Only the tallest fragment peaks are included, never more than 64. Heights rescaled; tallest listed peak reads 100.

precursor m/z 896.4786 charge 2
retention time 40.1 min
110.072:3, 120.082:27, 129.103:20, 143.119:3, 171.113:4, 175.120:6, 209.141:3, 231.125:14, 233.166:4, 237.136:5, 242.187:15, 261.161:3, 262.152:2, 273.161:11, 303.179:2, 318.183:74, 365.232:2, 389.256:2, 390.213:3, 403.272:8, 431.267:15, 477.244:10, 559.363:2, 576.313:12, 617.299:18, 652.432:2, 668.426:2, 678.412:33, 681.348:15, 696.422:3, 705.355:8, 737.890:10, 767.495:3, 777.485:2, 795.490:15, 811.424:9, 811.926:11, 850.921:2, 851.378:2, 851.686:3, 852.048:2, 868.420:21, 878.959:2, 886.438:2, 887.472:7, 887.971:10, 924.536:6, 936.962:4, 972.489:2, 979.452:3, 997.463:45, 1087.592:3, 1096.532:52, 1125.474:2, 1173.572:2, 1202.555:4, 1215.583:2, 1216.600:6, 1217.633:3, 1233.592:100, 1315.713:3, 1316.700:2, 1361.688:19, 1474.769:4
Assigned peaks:
175.120: y1 +R
303.179: y2 +Q
390.213: y3 +S
477.244: y4 +S
576.313: y5 +V
705.355: y6 +E
868.420: y7 +Y
997.463: y8 +E
1096.532: y9 +V
1233.592: y10 +H
617.299: y10(2+)
1361.688: y11 +K
681.348: y11(2+)
1474.769: y12 +L
737.890: y12(2+)
811.424: y13(2+) +F
171.113: b2 +GL
318.183: b3 +F
431.267: b4 +L
559.363: b5 +K
696.422: b6 +H
795.490: b7 +V
924.536: b8 +E
1087.592: b9 +Y
1315.713: b11 +EV
979.452: y8-H2O
1215.583: y10-H2O
678.412: b6-H2O
777.485: b7-H2O
143.119: a2
403.272: a4
668.426: a6
767.495: a7
887.472: parent-H2O(2+)
887.971: parent-NH3(2+)
209.141: internal HV-CO
233.166: internal LF-CO
237.136: internal HV
242.187: internal LK
261.161: internal LF
365.232: internal KHV
389.256: internal FLK
110.072: immonium H
120.082: immonium F
811.926: y13(2+) M+1
Rank 1: GLFLKHVEYEVSSQR
Match probability: 0.99
Elemental formula: C81H126N22O24
Error: +6.2 ppm
Matched intensity: 88%
Cleavages seen: 13 of 14
Residues whose order the peaks leave open: G1-L2

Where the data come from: Sample species: Homo sapiens. Digestion was done with trypsin. Fragmentation | HCD.